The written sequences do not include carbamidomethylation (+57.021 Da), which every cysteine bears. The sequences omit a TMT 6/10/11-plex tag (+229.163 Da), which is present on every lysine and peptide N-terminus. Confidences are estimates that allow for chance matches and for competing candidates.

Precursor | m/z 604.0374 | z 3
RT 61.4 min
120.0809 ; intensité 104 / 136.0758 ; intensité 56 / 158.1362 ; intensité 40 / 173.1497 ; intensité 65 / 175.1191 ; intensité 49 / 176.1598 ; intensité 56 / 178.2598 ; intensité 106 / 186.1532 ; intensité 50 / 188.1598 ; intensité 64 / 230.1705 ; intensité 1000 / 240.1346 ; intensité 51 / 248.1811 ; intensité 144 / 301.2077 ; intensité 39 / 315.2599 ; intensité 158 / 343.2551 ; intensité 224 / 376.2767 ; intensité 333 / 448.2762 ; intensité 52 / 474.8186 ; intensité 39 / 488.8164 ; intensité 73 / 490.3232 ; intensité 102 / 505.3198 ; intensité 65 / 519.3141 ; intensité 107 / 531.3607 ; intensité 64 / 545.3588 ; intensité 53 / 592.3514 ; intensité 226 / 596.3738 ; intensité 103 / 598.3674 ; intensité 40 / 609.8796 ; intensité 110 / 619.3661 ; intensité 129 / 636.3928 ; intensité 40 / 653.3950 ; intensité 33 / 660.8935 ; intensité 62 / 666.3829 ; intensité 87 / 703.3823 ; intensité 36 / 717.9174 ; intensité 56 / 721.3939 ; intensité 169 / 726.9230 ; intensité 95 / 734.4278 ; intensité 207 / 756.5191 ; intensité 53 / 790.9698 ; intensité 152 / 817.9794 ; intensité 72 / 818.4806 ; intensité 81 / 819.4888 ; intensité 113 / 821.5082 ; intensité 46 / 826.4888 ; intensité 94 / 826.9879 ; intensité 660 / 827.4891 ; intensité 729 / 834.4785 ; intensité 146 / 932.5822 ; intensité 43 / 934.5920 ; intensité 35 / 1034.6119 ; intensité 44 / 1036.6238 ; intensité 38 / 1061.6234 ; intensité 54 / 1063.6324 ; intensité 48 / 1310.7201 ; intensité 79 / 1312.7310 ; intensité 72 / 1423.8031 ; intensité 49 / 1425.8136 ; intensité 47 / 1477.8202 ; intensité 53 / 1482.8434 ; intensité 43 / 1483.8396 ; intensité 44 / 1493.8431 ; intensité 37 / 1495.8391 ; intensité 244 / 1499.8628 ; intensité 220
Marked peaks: 376.28 is y1 | 505.32 is y2 | 592.35 is y3 | 721.39 is y4 | 834.48 is y5 | 596.37 is y6++ | 660.89 is y7++ | 734.43 is y8++ | 343.26 is b1 | 490.32 is b2 | 619.37 is b3 | 488.82 is b4++ | 545.36 is b5++ | 609.88 is b6++ | 653.40 is b7++ | 717.92 is b8++ | 703.38 is y4-H2O | 315.26 is a1 | 598.37 is p-NH3+++ | 120.08 is immonium F | 230.17 is intact tag
Plausible peptides: {"LFEKLESEK": 0.99}
Molecular formula: C75[13C]12H143N14[15N]3O23 | Precursor mass error: +2.6 ppm | Explained intensity: 44% | Backbone bonds with an ion: 8 of 8 | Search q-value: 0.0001 | Source protein: Alpha-parvin isoform X1 (Parva, A0A8C2QGY3) | Precursor neutral mass: 1809.090 Da | Order taken from the database: none

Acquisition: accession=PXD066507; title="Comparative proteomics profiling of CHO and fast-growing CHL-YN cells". The sample was prepared from Cricetulus griseus. Peptides were generated by digestion with trypsin. Fragmentation: HCD; instrument: Orbitrap Fusion Lumos.